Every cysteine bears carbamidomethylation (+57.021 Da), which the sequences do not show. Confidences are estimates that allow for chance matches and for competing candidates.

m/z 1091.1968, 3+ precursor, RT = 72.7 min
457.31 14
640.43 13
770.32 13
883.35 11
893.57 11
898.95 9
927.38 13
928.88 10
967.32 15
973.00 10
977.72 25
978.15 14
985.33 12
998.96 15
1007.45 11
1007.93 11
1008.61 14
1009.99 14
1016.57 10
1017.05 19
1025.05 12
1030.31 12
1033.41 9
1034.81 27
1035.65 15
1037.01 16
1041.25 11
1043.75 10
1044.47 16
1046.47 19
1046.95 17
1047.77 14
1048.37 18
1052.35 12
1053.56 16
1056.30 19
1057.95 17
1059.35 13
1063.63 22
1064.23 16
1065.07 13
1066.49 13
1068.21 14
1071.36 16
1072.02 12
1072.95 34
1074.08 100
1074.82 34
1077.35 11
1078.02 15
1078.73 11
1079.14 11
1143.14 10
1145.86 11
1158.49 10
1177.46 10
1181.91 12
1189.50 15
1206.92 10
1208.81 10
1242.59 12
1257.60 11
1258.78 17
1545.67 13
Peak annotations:
mz,ion
1046.47,b19^2
1048.37,y27^3
1189.50,b22^2
1545.67,y13
640.43,b6
1007.93,y18^2
883.35,b8-17
1257.60,b11
893.57,y7
898.95,b17^2
Assignment: AGHFQVPYLEDPNTGVAM(+15.99)FESAEIVEYLK selected as M+1
Reliability: 0.70
Measured neutral mass: 3270.569 Da (M+1 peak)

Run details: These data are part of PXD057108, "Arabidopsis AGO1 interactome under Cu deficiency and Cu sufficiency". The sample analysed here came from Arabidopsis thaliana. The digestion used trypsin. Note that the data were acquired on Orbitrap Fusion with CID fragmentation. Fragments were measured at unit resolution, so match them within 0.5 m/z.